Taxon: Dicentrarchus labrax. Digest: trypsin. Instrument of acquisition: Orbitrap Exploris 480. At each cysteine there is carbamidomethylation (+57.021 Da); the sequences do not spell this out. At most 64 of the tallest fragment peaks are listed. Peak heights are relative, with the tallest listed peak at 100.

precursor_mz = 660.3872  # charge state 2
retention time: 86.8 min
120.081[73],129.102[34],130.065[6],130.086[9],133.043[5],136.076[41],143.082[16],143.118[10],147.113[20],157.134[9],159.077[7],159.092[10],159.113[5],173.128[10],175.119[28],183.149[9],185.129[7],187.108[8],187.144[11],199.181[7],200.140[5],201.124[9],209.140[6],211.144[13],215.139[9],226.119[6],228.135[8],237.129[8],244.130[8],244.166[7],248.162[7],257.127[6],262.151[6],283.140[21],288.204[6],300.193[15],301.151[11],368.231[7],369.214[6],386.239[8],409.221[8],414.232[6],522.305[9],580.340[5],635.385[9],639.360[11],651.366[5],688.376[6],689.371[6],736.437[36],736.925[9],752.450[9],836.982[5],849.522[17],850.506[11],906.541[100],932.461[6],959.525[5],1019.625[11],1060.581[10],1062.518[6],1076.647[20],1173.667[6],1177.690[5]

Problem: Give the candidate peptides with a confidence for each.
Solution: AATGIGITLLSFR
Confidence: 0.99

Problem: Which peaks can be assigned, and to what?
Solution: imm. F 120.081, b2 143.082, internal TG 159.077, internal LS-28 173.128, y1 175.119, internal IT-28 187.144, internal LS 201.124, internal IT 215.139, b3-18 226.119, internal GIG 228.135, b3 244.130, b4-18 283.140, b4 301.151, a5 386.239, y3 409.221, b5 414.232, y4 522.305, y11-18^2 580.340, y5 635.385, y6 736.437, y7 849.522, y8 906.541, y9 1019.625, y10 1076.647, y11 1177.690

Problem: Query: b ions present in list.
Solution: b2, b3, b4 and b5.

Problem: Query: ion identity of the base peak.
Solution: For m/z 906.541, the assignment is y8: the last 8 residues (GITLLSFR), charge 1+.